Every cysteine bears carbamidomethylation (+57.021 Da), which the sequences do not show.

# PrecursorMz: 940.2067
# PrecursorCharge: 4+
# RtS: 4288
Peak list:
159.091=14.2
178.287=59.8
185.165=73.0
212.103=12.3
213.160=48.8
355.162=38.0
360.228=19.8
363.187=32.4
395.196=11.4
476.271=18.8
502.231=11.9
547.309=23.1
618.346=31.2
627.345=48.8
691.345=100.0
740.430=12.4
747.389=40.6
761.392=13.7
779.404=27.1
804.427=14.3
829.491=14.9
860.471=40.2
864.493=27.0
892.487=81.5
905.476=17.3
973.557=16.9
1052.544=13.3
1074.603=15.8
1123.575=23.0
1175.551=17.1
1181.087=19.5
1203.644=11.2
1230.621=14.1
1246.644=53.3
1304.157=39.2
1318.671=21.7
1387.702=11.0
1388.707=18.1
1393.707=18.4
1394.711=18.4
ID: SRFSLSTLPAADFPNLDDWQSEVEFTLPQATM(+15.99)K
Estimated confidence: 90%
Modified residues: oxidation on M32; Monoisotopic mass: 3756.7981 Da; Share of listed intensity explained: 46%; Cleavages seen: 9 of 32; Protein: Beta sliding clamp (dnaN, P0A990); Residues: 104-136; Protein's organism: Escherichia coli; Measured neutral mass: 3756.798 Da; Order not fixed by the main ion series: S1-T7, P9-D12, P14-E24, P28-A30, T31-K33
Assigned peaks: 691.345 (y6), 892.487 (b8), 1246.644 (b12), 627.345 (y6-CH4SO), 355.162 (int(PAAD)), 779.404 (b7), 864.493 (a8), 1394.711 (b13 isotope), 1393.707 (b13), 905.476 (y8), 804.427 (y7), 159.091 (W immonium), 761.392 (b7-H2O), 1052.544 (y9), 740.430 (y7-CH4SO), 502.231 (int(PAADF)), 395.196 (y3)
Likely interfering peptide: IVFVDVRPDTMNIDETLIEAAITDK/3 at m/z 940.15, with 213.160 (b2), 360.228 (b3), 363.187 (y3), 476.271 (y4), 547.309 (y5), 618.346 (y6), 747.389 (y7), 829.491 (b7), 860.471 (y8), 973.557 (y9), 1074.603 (y10), 1203.644 (y11), 1318.671 (y12), 1387.702 (b12)

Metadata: The specimen is from Escherichia coli. The study develops and validates false-discovery-rate estimation for protein-protein interactions identified by crosslinking mass spectrometry in E. coli. In this dataset, complexes affinity-purified from E. coli K12 strains with endogenously SPA-tagged RpoB, NusG or YacL were crosslinked with the photoactivatable crosslinker sulfo-SDA. Crosslinked peptides were separated by size exclusion and acquired per fraction in duplicate injections to map the binding site of YacL on RNA polymerase. Conditions of this sample: run type: fraction series; strain: K12; material: affinity pull-down eluate from cell lysate; genotype: SPA-tagged nusG; treatment: anti-FLAG pull-down, bait NusG; extract: sulfo-SDA crosslinked tryptic peptides, peptide size exclusion fraction; fraction: SEC fraction 06. Protease: trypsin. Mass spectrometer used: Orbitrap Fusion Lumos.